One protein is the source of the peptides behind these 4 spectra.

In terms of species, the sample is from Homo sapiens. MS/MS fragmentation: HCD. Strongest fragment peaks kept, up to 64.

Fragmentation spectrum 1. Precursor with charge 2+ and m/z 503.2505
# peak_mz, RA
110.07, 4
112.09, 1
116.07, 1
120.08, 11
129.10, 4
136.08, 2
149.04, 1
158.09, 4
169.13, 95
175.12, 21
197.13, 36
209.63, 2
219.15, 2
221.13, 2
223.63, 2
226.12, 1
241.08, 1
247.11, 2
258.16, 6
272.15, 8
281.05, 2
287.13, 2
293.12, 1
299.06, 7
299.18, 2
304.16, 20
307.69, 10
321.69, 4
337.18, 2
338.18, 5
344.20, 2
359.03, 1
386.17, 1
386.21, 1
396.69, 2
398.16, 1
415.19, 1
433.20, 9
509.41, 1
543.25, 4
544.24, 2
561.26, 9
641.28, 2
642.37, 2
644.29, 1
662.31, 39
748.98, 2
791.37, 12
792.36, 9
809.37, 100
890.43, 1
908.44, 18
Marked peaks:
175.12	y_1+ +R
304.16	y_2+ +E
433.20	y_3+ +E
561.26	y_4+ +Q
662.31	y_5+ +T
809.37	y_6+ +F
908.44	y_7+ +V
197.13	b_2+ +PV
344.20	b_3+ +F
158.09	y_1-NH3+
287.13	y_2-NH3+
543.25	y_4-H2O+
544.24	y_4-NH3+
644.29	y_5-H2O+
791.37	y_6-H2O+
890.43	y_7-H2O+
169.13	a_2+
112.09	immonium R-NH3
120.08	immonium F
Possible peptides: {"PVFTQEER": 0.99}

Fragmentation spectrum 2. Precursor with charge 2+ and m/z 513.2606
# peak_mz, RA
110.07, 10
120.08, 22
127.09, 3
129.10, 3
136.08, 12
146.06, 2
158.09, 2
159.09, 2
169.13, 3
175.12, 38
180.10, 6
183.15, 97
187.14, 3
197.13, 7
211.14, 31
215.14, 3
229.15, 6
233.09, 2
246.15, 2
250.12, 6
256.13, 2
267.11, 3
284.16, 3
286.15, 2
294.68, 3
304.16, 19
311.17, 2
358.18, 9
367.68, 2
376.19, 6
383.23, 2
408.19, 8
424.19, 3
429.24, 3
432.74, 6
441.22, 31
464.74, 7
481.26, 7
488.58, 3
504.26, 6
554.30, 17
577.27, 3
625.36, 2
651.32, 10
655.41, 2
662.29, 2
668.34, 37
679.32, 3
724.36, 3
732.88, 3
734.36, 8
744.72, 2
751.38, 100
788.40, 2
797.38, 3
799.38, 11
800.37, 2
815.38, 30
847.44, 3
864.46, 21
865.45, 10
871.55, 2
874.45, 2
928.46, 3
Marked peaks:
175.12	y_1+ +R
304.16	y_2+ +E
441.22	y_3+ +H
554.30	y_4+ +L
668.34	y_5+ +N
815.38	y_6+ +M(ox)
408.19	y_6++
928.46	y_7+ +I
464.74	y_7++
211.14	b_2+ +PI
358.18	b_3+ +M(ox)
158.09	y_1-NH3+
286.15	y_2-H2O+
424.19	y_3-NH3+
651.32	y_5-NH3+
751.38	y_6-CH4SO+
376.19	y_6-CH4SO++
864.46	y_7-CH4SO+
432.74	y_7-CH4SO++
183.15	a_2+
481.26	precursor-CH4SO++
267.11	internal-HE
110.07	immonium H
Possible peptides: {"PIM(ox)NLHER": 0.99}

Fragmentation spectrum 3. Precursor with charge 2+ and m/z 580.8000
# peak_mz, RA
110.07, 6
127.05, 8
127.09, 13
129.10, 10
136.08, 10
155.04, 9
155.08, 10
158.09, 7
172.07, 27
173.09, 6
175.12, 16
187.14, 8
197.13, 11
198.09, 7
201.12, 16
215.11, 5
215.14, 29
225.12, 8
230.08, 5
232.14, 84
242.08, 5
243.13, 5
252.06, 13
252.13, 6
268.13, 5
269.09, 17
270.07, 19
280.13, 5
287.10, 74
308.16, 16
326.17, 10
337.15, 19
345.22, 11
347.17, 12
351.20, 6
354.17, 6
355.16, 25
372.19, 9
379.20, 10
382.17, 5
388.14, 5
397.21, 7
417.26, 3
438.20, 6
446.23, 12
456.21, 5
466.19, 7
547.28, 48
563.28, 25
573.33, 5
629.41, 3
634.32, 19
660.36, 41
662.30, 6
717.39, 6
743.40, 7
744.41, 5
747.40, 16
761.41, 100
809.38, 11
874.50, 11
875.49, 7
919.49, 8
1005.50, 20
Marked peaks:
175.12	y_1+ +R
232.14	y_2+ +G
347.17	y_3+ +D
446.23	y_4+ +V
547.28	y_5+ +T
660.36	y_6+ +L
761.41	y_7+ +T
172.07	b_2+ +GN
287.10	b_3+ +D
158.09	y_1-NH3+
215.11	y_2-NH3+
743.40	y_7-H2O+
155.04	b_2-NH3+
269.09	b_3-H2O+
270.07	b_3-NH3+
382.17	b_4-H2O+
187.14	internal-IT-CO
197.13	internal-IT-H2O
201.12	internal-TV
215.14	internal-IT
230.08	internal-ND
Possible peptides: {"GNDITLTVDGR": 0.90}

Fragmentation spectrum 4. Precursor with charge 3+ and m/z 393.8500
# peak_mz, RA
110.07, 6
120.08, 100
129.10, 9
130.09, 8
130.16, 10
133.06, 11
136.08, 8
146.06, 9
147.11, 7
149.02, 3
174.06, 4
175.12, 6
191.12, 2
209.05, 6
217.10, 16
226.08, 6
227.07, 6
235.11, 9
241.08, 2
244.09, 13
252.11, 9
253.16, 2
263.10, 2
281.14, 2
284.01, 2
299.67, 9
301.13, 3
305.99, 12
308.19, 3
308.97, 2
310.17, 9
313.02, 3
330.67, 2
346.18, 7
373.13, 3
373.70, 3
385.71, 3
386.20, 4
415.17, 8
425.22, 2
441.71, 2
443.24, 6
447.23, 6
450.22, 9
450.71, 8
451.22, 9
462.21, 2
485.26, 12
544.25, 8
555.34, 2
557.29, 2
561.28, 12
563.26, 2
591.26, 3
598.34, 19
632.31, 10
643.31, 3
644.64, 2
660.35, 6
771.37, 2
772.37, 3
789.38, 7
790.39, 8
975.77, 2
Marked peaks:
147.11	y_1+ +K
310.17	y_2+ +Y
447.23	y_3+ +H
561.28	y_4+ +N
281.14	y_4++
660.35	y_5+ +V
330.67	y_5++
789.38	y_6+ +E
263.10	b_2+ +FD
129.10	y_1-H2O+
130.09	y_1-NH3+
544.25	y_4-NH3+
771.37	y_6-H2O+
450.22	y_7-H2O++
450.71	y_7-NH3++
235.11	a_2+
244.09	internal-DQ
252.11	internal-NH
301.13	internal-HY
373.13	internal-DQE
415.17	internal-NHY
110.07	immonium H
120.08	immonium F
136.08	immonium Y
451.22	y_7-NH3++ isotope
Possible peptides: {"FDQEVNHYK": 0.99}

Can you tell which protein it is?
Ethanolamine-phosphate cytidylyltransferase (PCYT2, Q99447).

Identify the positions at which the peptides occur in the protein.
PVFTQEER (69-76), GNDITLTVDGR (113-123), FDQEVNHYK (251-259), PIMNLHER (264-271).

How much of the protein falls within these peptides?
The sequence coverage is 36 of 389 residues, equal to 9%.